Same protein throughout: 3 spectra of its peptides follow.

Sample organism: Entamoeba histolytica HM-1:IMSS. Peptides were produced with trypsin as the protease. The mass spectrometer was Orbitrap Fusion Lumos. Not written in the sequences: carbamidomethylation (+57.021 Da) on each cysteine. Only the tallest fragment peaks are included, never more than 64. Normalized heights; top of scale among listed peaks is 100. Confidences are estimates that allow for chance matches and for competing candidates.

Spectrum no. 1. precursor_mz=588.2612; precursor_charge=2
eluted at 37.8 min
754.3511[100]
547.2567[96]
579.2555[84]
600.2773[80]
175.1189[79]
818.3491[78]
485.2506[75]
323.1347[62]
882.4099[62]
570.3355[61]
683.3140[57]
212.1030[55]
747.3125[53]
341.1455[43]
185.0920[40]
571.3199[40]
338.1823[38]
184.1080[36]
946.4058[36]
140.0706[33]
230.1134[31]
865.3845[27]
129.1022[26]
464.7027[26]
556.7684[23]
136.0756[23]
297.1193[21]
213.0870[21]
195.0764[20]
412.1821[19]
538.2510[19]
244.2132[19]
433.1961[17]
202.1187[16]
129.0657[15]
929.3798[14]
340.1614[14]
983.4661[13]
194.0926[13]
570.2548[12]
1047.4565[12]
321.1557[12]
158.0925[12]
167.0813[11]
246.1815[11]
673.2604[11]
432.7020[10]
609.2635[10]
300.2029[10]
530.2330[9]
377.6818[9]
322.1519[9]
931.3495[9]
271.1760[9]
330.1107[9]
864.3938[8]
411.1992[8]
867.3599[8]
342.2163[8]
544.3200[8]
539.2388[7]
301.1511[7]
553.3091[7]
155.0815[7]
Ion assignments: {"y1": 175.1189, "y2": 338.1823, "y3": 485.2506, "y4": 600.2773, "y5": 747.3125, "y6": 818.3491, "y7": 946.4058, "y8": 1047.4565, "b2": 230.1134, "y1-NH3": 158.0925, "y2-NH3": 321.1557, "y5-CH4SO": 683.3140, "y6-CH4SO": 754.3511, "y7-CH4SO": 882.4099, "y7-NH3": 929.3798, "y7-H2O^2+": 464.7027, "b2-H2O": 212.1030, "b2-NH3": 213.0870, "b3-H2O": 340.1614, "b3-NH3": 341.1455, "b4-H2O": 411.1992, "b4-NH3": 412.1821, "b6-H2O": 673.2604, "a2": 202.1187, "precursor-H2O^2+": 579.2555, "int TQA": 301.1511, "imm(Y)": 136.0756}
Proposed sequence: QTQAM(+15.99)DFYR (0.99)

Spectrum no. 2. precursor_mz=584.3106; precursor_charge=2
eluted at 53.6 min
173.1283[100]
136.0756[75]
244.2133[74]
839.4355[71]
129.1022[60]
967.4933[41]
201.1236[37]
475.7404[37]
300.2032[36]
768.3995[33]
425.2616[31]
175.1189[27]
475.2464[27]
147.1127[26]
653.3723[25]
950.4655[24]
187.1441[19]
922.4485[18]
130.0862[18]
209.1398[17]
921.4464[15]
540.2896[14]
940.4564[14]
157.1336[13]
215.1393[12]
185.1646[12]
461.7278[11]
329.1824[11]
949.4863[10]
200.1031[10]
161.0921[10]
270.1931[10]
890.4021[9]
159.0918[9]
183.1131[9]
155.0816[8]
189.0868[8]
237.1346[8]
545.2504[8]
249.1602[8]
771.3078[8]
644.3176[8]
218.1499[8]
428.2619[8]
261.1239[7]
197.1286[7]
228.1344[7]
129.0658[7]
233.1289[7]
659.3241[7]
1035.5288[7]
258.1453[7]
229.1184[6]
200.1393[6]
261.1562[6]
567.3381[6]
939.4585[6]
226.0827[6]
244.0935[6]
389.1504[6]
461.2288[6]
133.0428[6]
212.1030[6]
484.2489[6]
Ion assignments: {"y1": 175.1189, "y3": 425.2616, "y4": 540.2896, "y5": 653.3723, "y6": 768.3995, "y7": 839.4355, "y8": 967.4933, "y8^2+": 484.2489, "b2": 201.1236, "b3": 329.1824, "y2-H2O": 270.1931, "y8-H2O": 949.4863, "y8-NH3": 950.4655, "y8-H2O^2+": 475.2464, "y8-NH3^2+": 475.7404, "b2-H2O": 183.1131, "a2": 173.1283, "int QA": 200.1031, "int DL": 229.1184}
Proposed sequence: SLQADLDHLR (0.99)

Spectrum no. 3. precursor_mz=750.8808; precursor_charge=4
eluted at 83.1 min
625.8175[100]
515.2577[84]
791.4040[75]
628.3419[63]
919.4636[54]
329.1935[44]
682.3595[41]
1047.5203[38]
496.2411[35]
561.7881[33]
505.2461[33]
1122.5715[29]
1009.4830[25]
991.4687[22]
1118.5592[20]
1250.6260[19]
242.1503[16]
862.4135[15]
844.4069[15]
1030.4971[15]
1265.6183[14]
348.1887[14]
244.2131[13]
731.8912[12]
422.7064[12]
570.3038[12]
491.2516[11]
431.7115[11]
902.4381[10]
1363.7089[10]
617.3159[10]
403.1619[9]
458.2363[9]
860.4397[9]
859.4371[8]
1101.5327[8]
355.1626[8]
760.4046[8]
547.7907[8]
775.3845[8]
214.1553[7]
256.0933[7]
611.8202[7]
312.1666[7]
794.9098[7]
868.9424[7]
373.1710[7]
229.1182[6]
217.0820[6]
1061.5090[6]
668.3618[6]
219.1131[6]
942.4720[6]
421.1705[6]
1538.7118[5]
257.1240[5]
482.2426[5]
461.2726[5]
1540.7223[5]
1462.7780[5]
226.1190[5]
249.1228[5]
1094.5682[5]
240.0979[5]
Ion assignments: {"y3": 329.1935, "y4": 458.2363, "y5": 515.2577, "y6": 628.3419, "y7": 791.4040, "y8": 919.4636, "y9": 1047.5203, "y10": 1118.5592, "y11": 1265.6183, "y14": 1538.7118, "b3": 242.1503, "b6": 617.3159, "b8": 775.3845, "b9": 862.4135, "b9^2+": 431.7115, "b10": 1009.4830, "b10^2+": 505.2461, "b11": 1122.5715, "b11^2+": 561.7881, "b12": 1250.6260, "b12^2+": 625.8175, "b13": 1363.7089, "b13^2+": 682.3595, "b14": 1462.7780, "b14^2+": 731.8912, "b15^2+": 760.4046, "y3-NH3": 312.1666, "y8-NH3": 902.4381, "y9-NH3": 1030.4971, "y10-NH3": 1101.5327, "b9-H2O": 844.4069, "b9-H2O^2+": 422.7064, "b10-H2O": 991.4687, "b10-H2O^2+": 496.2411, "b16-H2O^2+": 794.9098, "b17-H2O^2+": 859.4371, "a3": 214.1553, "a11": 1094.5682, "int SE": 217.0820, "int FA": 219.1131, "int QQ": 257.1240, "int SFI": 348.1887, "int VGSE": 373.1710, "int GSEF": 421.1705}
Proposed sequence: AVAHHTSASFIQIVGSEFAQQYLGEGPR (0.99)

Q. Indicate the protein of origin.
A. 26s proteasome subunit P45 family protein, putative (EHI_177320, C4LY36).

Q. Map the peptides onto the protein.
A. SLQADLDHLR (17-26), AVAHHTSASFIQIVGSEFAQQYLGEGPR (189-216), QTQAMDFYR (381-389).

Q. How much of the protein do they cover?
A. 47 of 389 residues (12%).